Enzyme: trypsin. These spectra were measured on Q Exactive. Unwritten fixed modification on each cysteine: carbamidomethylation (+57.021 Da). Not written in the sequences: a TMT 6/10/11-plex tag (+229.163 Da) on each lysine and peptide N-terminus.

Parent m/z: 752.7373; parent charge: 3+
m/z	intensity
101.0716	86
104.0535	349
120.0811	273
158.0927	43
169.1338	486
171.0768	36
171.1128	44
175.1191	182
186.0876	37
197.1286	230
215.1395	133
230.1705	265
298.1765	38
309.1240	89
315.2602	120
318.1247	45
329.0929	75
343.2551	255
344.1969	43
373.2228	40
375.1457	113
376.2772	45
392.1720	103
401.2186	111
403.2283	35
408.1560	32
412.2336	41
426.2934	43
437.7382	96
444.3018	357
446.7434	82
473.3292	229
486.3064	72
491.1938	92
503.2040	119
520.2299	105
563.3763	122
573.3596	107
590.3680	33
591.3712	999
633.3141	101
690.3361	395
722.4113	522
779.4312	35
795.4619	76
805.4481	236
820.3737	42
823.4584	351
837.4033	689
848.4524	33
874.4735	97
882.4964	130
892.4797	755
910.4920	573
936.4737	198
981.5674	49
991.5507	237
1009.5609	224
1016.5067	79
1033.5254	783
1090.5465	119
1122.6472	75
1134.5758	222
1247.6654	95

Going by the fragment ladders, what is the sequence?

The neutral mass is 2255.190 Da for the 3+ precursor at m/z 752.7373.

y ladder as read from the C-terminus, with water plus a proton (19.018) as the base:
y1 175.1191: +156.1013 = R
y3 392.1720: +217.0529 = a gap consistent with C(+57.02) + G
y4 520.2299: +128.0579 = Q
y5 633.3141: +113.0842 = L/I
y6 690.3361: +57.0220 = G
y7 837.4033: +147.0672 = F
y8 936.4737: +99.0704 = V
y9 1033.5254: +97.0517 = P
y10 1134.5758: +101.0504 = T
y11 1247.6654: +113.0896 = L/I
Step from the last y ion to MH+: 1008.53 = an unread stretch

b ions read from the N-terminal end; the starting point is a proton (1.007):
b1 343.2551: +342.2478 = L/I with the terminal +229.16
b2 444.3018: +101.0467 = T
b3 591.3712: +147.0694 = F
b4 722.4113: +131.0401 = M
b5 823.4584: +101.0471 = T
b6 910.4920: +87.0336 = S
b7 1009.5609: +99.0689 = V
b8 1122.6472: +113.0863 = L/I

Partial sequence: LTFMTSVLTPVFGLQ<217.0529>R. L = Leu or Ile.

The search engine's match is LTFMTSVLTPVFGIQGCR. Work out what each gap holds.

GC[Carbamidomethyl] weighs 217.052, for the gap of 217.0529.
Its calculated mass is 2255.201 Da, and the precursor gives 2255.190.

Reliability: 0.99
Peak annotations: y1 = 175.1191, y3 = 392.1720, y4 = 520.2299, y5 = 633.3141, y6 = 690.3361, y7 = 837.4033, y8 = 936.4737, y9 = 1033.5254, y10 = 1134.5758, y11 = 1247.6654, b1 = 343.2551, b2 = 444.3018, b3 = 591.3712, b4 = 722.4113, b5 = 823.4584, b6 = 910.4920, b7 = 1009.5609, b8 = 1122.6472, y1-NH3 = 158.0927, y2-NH3 = 318.1247, y3-NH3 = 375.1457, y4-NH3 = 503.2040, y7-NH3 = 820.3737, y9-NH3 = 1016.5067, b2-H2O = 426.2934, b3-H2O = 573.3596, b5-H2O = 805.4481, b6-H2O = 892.4797, b7-H2O = 991.5507, a1 = 315.2602, a3 = 563.3763, a5 = 795.4619, a6 = 882.4964, a7 = 981.5674, int. PV-CO = 169.1338, int. GI = 171.1128, int. QG = 186.0876, int. PV = 197.1286, int. LT = 215.1395, int. TPV = 298.1765, int. PVF = 344.1969, int. PVFG = 401.2186, immonium Q = 101.0716, immonium M = 104.0535, immonium F = 120.0811, intact tag = 230.1705